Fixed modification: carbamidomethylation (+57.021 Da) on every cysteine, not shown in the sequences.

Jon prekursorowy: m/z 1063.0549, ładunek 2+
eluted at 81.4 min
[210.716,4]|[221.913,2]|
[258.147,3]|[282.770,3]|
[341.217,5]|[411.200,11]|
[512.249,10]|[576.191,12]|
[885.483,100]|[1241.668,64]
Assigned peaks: 885.483 = y8, 411.200 = b3, 512.249 = b4, 258.147 = int. TGV, 341.217 = int. QLV
Proposed sequence: (pyro)-QWITDTGVDKIGQQLVNAR (toss-up)

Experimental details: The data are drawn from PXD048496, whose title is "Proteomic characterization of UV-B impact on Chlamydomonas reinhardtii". The sample comes from Chlamydomonas reinhardtii. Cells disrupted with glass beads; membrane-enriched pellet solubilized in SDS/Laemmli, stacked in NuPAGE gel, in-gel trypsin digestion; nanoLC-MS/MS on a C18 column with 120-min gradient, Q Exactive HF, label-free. Sample conditions: material: cells, membrane-enriched pellet; treatment: control (UV-B blocked); time: 16 h; medium: High Salt Medium. The digesting enzyme was trypsin. MS used: Q Exactive HF.